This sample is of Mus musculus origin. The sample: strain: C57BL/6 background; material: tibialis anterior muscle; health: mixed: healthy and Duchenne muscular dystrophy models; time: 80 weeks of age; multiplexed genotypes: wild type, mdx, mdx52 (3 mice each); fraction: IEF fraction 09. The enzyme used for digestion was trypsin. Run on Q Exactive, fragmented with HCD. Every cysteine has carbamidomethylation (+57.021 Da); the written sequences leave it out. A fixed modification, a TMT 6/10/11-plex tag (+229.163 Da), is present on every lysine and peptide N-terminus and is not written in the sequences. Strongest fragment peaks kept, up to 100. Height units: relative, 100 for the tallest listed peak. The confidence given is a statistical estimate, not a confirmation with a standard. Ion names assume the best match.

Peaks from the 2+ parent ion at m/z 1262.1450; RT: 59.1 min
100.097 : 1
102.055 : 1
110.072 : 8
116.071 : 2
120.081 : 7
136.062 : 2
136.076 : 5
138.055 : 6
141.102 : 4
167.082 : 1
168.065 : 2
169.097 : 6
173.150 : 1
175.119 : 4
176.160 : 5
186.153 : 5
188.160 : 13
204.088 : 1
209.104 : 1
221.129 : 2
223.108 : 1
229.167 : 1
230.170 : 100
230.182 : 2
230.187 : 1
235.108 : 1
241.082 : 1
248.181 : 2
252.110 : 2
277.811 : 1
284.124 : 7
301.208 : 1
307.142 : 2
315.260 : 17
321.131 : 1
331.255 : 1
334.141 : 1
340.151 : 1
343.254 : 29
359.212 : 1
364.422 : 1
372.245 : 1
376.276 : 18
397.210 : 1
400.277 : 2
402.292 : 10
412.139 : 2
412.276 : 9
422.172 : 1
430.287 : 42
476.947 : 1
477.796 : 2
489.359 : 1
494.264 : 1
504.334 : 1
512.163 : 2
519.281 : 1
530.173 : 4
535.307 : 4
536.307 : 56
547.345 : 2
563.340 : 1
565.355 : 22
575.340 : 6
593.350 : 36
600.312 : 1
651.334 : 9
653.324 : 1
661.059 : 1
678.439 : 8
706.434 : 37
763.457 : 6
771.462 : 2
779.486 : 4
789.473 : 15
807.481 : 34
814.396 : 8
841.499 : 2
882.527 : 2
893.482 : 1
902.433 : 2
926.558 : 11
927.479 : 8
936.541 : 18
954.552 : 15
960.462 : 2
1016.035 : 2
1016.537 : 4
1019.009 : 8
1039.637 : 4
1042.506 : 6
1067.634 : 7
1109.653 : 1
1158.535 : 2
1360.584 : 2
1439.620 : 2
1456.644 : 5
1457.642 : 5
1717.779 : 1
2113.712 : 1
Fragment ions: y1 +K 376.28; y2 +C 536.31; y3 +D 651.33; y4 +Y 814.40; y5 +I 927.48; y6 +D 1042.51; y10 1456.64; b1 +L 343.25; b2 +S 430.29; b3 +Y 593.35; b4 +L 706.43; b5 +T 807.48; b6 +F 954.55; b7 +I 1067.63; y2-NH3 519.28; y10-NH3 1439.62; b2-H2O 412.28; b3-H2O 575.34; b5-H2O 789.47; b6-H2O 936.54; a1 315.26; a2 402.29; a3 565.36; a4 678.44; a5 779.49; a6 926.56; a7 1039.64; internal-PSDDD 530.17; Imm-F 120.08; Imm-Y 136.08; whole tag 230.17; y10 iso1 1457.64
Proposed peptides:
1. LSYLTFIPSDDDIYDCK, probability 0.99
Chemical formula: C109[13C]8H177N21[15N]2O36S | Monoisotopic mass: 2522.2656 Da | Mass error: +3.9 ppm | Explained intensity: 78% | Bond coverage: 13 of 16 | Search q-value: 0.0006 | Measured neutral mass: 2522.275 Da | Order taken from the database: P8-D11